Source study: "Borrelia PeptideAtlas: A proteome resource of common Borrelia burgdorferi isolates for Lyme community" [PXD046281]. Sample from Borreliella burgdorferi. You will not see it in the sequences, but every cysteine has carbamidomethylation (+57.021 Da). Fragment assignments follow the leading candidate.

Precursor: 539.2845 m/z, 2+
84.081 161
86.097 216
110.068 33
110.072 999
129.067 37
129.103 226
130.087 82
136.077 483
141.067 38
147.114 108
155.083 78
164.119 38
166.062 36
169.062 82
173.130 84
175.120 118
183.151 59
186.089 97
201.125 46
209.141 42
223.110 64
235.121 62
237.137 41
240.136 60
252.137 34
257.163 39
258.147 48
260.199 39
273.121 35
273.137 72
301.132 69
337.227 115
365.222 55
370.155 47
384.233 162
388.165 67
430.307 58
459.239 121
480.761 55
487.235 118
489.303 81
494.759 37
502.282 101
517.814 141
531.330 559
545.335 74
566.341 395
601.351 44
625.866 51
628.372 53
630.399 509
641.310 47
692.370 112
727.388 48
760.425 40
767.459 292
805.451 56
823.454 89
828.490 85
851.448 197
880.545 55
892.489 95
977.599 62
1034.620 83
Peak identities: nothing assigned
Proposed sequence: unassigned
Neutral mass: 1076.554 Da